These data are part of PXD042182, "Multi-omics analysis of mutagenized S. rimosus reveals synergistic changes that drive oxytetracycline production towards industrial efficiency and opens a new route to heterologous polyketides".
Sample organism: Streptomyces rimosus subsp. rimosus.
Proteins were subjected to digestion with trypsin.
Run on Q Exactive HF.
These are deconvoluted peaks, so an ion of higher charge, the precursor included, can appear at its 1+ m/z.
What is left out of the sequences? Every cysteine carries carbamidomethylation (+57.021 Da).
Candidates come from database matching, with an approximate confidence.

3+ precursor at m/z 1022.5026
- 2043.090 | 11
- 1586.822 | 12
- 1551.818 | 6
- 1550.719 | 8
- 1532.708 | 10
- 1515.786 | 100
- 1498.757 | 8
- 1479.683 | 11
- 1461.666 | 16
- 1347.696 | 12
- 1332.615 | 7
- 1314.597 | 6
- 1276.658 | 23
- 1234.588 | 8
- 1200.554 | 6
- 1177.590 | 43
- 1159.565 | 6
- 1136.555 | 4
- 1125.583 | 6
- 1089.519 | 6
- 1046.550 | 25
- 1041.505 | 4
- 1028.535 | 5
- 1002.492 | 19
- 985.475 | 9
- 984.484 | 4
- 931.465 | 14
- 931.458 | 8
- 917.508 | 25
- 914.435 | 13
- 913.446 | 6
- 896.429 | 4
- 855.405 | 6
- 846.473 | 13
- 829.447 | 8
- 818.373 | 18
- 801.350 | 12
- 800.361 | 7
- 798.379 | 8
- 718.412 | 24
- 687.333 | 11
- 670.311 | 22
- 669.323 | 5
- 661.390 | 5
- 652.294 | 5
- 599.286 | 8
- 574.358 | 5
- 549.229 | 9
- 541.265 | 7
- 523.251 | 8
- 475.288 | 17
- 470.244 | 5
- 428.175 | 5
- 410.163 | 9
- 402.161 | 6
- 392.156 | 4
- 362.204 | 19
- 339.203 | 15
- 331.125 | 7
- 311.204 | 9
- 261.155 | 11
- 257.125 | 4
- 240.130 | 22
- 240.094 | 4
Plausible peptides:
#1 QQSTLEMIASENFAPAAVMEAQGSVLTNK (almost certain, 99%)
PTMs: none; Monoisotopic mass: 3064.4845 Da; Protein match: Serine hydroxymethyltransferase (glyA1, A0ABY3YXY0); Observed mass: 3064.486 Da
Fragment assignments: 261.16: y2, 362.20: y3, 475.29: y4, 574.36: y5, 661.39: y6, 718.41: y7, 846.47: y8, 917.51: y9, 1046.55: y10, 1177.59: y11, 1276.66: y12, 1347.70: y13, 1515.79: y15, 1586.82: y16, 257.13: b2, 687.33: b6, 818.37: b7, 931.46: b8, 1002.49: b9, 1089.52: b10, 1332.62: b12, 1479.68: b13, 1550.72: b14, 829.45: y8-NH3, 1028.54: y10-H2O, 1498.76: y15-NH3, 428.18: b4-NH3, 541.27: b5-NH3, 669.32: b6-H2O, 670.31: b6-NH3, 800.36: b7-H2O, 801.35: b7-NH3, 913.45: b8-H2O, 914.44: b8-NH3, 984.48: b9-H2O, 985.48: b9-NH3, 1200.55: b11-H2O, 1314.60: b12-H2O, 1461.67: b13-H2O, 1532.71: b14-H2O, 331.13: int(SEN), 339.20: int(PAAV), 402.16: int(ASEN), 470.24: int(PAAVM), 599.29: int(PAAVME)